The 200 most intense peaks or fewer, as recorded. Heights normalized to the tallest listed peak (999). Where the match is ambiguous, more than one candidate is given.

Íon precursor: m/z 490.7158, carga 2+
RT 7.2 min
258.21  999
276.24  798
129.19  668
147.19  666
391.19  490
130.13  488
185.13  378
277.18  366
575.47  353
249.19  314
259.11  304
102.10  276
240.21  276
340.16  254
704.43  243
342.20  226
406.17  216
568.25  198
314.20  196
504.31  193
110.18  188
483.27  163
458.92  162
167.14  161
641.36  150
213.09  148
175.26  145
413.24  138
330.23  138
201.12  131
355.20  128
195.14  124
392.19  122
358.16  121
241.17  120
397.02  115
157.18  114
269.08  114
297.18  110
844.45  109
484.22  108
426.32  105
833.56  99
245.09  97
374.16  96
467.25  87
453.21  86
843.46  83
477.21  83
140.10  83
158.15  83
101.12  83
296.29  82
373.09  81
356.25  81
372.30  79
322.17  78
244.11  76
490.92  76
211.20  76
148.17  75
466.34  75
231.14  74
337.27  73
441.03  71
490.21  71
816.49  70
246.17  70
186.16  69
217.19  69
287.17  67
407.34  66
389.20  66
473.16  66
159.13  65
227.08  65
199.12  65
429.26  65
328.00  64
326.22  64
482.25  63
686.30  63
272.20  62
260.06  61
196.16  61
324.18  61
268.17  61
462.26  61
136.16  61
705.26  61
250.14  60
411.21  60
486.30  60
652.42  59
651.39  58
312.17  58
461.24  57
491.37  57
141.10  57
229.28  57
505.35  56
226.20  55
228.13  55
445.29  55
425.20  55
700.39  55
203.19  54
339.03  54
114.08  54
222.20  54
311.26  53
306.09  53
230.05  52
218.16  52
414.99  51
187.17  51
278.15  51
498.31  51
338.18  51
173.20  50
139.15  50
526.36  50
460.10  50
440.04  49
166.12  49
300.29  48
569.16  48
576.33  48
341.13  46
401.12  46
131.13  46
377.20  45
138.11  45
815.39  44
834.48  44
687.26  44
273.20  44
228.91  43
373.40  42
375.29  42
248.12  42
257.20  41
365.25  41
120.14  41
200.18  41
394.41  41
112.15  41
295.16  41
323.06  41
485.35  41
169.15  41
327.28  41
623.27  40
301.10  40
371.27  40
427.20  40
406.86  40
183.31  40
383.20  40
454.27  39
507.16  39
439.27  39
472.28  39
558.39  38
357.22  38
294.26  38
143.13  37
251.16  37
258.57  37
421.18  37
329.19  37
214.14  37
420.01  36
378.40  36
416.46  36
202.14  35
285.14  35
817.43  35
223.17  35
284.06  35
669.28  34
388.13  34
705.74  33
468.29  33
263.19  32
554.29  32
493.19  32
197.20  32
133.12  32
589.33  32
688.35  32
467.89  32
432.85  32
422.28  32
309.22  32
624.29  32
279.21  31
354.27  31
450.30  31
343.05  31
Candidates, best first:
1. M(+15.99)EEAIDEK (99%)
Mods: oxidation on M1 | Matched intensity: 28% | Bonds covered: 7 of 7 | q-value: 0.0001 | Stretches of unproven order: none
Matched peaks: 258.21 [y2-H2O], 276.24 [y2], 129.19 [y1-H2O], 147.19 [y1], 391.19 [y3], 575.47 [y5], 249.19 [a2], 704.43 [y6], 406.17 [b3], 504.31 [y4], 392.19 [y3 isotope], 833.56 [y7], 477.21 [b4], 505.35 [y4 isotope], 576.33 [y5 isotope], 120.14 [a1]

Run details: The sample material stems from Apis mellifera. Experimental condition: material: hemocytes; extract: cell-surface tryptic shaving peptides. Protein cleavage by trypsin. Note that the data were acquired on Orbitrap Exploris 240 with HCD fragmentation. MS2 resolution: low (0.5 m/z tolerance).